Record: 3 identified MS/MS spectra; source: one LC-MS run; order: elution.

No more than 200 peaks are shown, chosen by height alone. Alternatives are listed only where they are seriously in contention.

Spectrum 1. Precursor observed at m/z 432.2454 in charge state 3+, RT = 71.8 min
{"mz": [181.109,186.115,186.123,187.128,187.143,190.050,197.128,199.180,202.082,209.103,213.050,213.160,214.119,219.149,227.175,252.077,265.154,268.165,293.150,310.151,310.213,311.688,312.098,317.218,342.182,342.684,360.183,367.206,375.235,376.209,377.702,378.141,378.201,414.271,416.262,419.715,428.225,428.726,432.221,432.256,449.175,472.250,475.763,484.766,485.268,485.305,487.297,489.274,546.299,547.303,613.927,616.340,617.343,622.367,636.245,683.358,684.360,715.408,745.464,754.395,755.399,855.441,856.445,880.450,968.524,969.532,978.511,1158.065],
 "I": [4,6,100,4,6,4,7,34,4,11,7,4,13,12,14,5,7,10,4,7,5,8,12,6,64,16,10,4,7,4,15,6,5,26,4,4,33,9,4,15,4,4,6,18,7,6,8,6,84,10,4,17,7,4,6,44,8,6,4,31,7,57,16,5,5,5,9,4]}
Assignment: NVIITAHGNSLR
Conf.: 99%
Not ruled out: none close
Observed mass: 1293.714 Da
Peaks accounted for: 181.109 [AH-CO internal]; 186.123 [a2]; 187.128 [a2 iso1]; 199.180 [II-CO internal]; 202.082 [NS internal]; 209.103 [AH internal]; 213.160 [VI internal]; 214.119 [b2]; 227.175 [II internal]; 310.151 [TAH internal]; 342.182 [y6²⁺]; 342.684 [y6²⁺ iso1]; 375.235 [y3]; 377.702 [y7²⁺]; 378.201 [y7²⁺ iso1]; 419.715 [y8-NH3²⁺]; 428.225 [y8²⁺]; 428.726 [y8²⁺ iso1]; 472.250 [y4-NH3]; 475.763 [y9-H2O²⁺]; 484.766 [y9²⁺]; 485.268 [y9²⁺ iso1]; 489.274 [y4]; 546.299 [y5]; 547.303 [y5 iso1]; 683.358 [y6]; 684.360 [y6 iso1]; 754.395 [y7]; 755.399 [y7 iso1]; 855.441 [y8]; 856.445 [y8 iso1]; 968.524 [y9]; 969.532 [y9 iso1]

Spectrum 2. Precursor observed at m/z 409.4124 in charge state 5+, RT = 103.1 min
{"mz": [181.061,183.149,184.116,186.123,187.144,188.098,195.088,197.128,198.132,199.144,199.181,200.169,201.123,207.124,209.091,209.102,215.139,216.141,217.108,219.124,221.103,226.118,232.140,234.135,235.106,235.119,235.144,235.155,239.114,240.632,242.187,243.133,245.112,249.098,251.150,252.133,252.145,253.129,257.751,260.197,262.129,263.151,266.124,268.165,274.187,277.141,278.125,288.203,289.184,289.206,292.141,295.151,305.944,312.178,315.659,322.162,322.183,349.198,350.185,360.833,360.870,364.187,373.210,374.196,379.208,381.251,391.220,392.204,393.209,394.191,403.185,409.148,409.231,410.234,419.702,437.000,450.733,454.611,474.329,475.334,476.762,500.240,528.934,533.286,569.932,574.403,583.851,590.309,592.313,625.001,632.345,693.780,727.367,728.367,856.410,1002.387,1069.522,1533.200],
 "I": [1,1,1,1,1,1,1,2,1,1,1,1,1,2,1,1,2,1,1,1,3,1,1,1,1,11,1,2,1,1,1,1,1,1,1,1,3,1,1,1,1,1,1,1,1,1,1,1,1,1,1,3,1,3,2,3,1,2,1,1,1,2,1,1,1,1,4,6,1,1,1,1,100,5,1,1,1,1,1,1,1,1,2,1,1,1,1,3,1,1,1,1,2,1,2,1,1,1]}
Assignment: YVVPHGAHLNVEHGQMVR
Conf.: 90%
Not ruled out: none close
Observed mass: 2042.026 Da
Peaks accounted for: 235.144 [a2]; 274.187 [y2]; 364.187 [y6²⁺]; 419.702 [y7-H2O²⁺]; 528.934 [y14³⁺]; 533.286 [y4]; 590.309 [y5]; 727.367 [y6]; 728.367 [y6 iso1]; 856.410 [y7]; 1069.522 [y9]

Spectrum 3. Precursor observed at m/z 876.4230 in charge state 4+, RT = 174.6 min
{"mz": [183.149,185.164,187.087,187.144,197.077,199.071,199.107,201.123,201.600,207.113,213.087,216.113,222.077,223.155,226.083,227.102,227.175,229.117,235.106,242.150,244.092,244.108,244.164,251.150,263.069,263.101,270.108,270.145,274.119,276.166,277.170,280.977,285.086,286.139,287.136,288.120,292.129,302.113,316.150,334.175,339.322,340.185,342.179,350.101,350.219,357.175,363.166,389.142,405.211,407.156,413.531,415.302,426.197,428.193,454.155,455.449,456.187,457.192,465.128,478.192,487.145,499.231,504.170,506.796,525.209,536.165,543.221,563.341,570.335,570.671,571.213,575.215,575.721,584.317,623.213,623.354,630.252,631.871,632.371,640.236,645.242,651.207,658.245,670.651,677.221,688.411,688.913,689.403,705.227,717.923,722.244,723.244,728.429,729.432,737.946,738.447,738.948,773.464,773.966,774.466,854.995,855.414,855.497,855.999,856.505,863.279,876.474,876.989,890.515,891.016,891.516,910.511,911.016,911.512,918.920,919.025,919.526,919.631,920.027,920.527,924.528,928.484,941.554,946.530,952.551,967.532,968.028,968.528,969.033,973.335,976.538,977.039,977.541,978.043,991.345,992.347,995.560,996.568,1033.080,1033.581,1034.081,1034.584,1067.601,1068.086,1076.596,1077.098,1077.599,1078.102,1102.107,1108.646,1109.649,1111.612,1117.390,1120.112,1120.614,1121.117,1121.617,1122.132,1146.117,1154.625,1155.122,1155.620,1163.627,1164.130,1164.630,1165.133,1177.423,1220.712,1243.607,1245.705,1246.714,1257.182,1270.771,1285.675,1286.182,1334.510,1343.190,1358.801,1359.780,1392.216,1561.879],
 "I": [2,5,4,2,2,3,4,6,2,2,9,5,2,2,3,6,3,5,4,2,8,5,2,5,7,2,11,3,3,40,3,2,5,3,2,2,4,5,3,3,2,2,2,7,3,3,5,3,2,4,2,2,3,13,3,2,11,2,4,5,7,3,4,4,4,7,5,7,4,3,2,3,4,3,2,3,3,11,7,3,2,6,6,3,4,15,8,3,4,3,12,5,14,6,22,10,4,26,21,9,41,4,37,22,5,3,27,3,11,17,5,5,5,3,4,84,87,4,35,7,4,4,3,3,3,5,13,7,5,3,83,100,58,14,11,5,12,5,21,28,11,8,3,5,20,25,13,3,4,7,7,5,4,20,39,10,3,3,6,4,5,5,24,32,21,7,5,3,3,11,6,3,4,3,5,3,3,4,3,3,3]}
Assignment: WDSDM[Oxidation]APDGWSSSIDGAYAVIHLAGRPLLETR
Conf.: 99%
Not ruled out: none close
Observed mass: 3501.663 Da
Peaks accounted for: 201.123 [SI internal]; 207.113 [AY-CO internal]; 213.087 [PD internal]; 216.113 [GW-CO internal]; 223.155 [IH-CO internal]; 227.175 [LL internal]; 229.117 [ID internal]; 235.106 [AY internal]; 242.150 [LAG internal]; 244.092 [DGA internal]; 244.108 [GW internal]; 251.150 [IH internal]; 263.069 [DM[Oxidation] internal]; 270.108 [PDG internal]; 274.119 [a2]; 276.166 [y2]; 277.170 [y2 iso1]; 286.139 [IDG internal]; 292.129 [GAY internal]; 302.113 [b2]; 316.150 [SID internal]; 334.175 [YAV internal]; 350.101 [SDM[Oxidation] internal]; 350.219 [VIH internal]; 357.175 [IDGA internal]; 363.166 [GAYA internal]; 389.142 [b3]; 405.211 [y3]; 407.156 [DGAY internal]; 456.187 [PDGW internal]; 457.192 [PDGW internal iso1]; 465.128 [DSDM[Oxidation] internal]; 504.170 [b4]; 506.796 [y9²⁺]; 543.221 [PDGWS internal]; 563.341 [y10²⁺]; 570.335 [y15³⁺]; 570.671 [y15³⁺ iso1]; 623.213 [a5]; 623.354 [y11-NH3²⁺]; 630.252 [PDGWSS internal]; 631.871 [y11²⁺]; 632.371 [y11²⁺ iso1]; 651.207 [b5]; 658.245 [b6-CH4SO]; 688.411 [y12²⁺]; 688.913 [y12²⁺ iso1]; 722.244 [b6]; 723.244 [b6 iso1]; 728.429 [y6]; 729.432 [y6 iso1]; 737.946 [y13²⁺]; 738.447 [y13²⁺ iso1]; 738.948 [y13²⁺ iso2]; 773.464 [y14²⁺]; 773.966 [y14²⁺ iso1]; 774.466 [y14²⁺ iso2]; 854.995 [y15²⁺]; 855.497 [y15²⁺ iso1]; 855.999 [y15²⁺ iso2]; 856.505 [y15²⁺ iso3]; 890.515 [y16²⁺]; 891.016 [y16²⁺ iso1]; 891.516 [y16²⁺ iso2]; 910.511 [y17-NH3²⁺]; 911.016 [y17-NH3²⁺ iso1]; 911.512 [y17-NH3²⁺ iso2]; 919.025 [y17²⁺]; 919.526 [y17²⁺ iso1]; 920.027 [y17²⁺ iso2]; 920.527 [y17²⁺ iso3]; 924.528 [y8-NH3]; 941.554 [y8]; 967.532 [y18-H2O²⁺]; 968.028 [y18-NH3²⁺]; 968.528 [y18-NH3²⁺ iso1]; 969.033 [y18-NH3²⁺ iso2]; 973.335 [b9-H2O]; 976.538 [y18²⁺]; 977.039 [y18²⁺ iso1]; 977.541 [y18²⁺ iso2]; 978.043 [y18²⁺ iso3]; 991.345 [b9]; 992.347 [b9 iso1]; 995.560 [y9-NH3]; 996.568 [y9-NH3 iso1]; 1033.080 [y19²⁺]; 1033.581 [y19²⁺ iso1]; 1034.081 [y19²⁺ iso2]; 1034.584 [y19²⁺ iso3]; 1068.086 [y20-NH3²⁺]; 1076.596 [y20²⁺]; 1077.098 [y20²⁺ iso1]; 1077.599 [y20²⁺ iso2]; 1078.102 [y20²⁺ iso3]; 1108.646 [y10-NH3]; 1109.649 [y10-NH3 iso1]; 1120.112 [y21²⁺]; 1120.614 [y21²⁺ iso1]; 1121.117 [y21²⁺ iso2]; 1121.617 [y21²⁺ iso3]; 1154.625 [y22-H2O²⁺]; 1155.122 [y22-H2O²⁺ iso1]; 1155.620 [y22-H2O²⁺ iso2]; 1163.627 [y22²⁺]; 1164.130 [y22²⁺ iso1]; 1164.630 [y22²⁺ iso2]; 1165.133 [y22²⁺ iso3]; 1177.423 [b10]; 1245.705 [y11-NH3]; 1246.714 [y11-NH3 iso1]

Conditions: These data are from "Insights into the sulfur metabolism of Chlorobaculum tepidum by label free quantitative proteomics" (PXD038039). The sample derives from Chlorobaculum tepidum TLS. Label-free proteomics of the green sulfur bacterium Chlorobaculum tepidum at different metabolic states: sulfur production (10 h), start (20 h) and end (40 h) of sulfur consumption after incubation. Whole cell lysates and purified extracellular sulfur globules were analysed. The sample: material: whole cell lysate; time: 20 hours post incubation. Proteolysis was carried out with trypsin. Peptides were fragmented with HCD.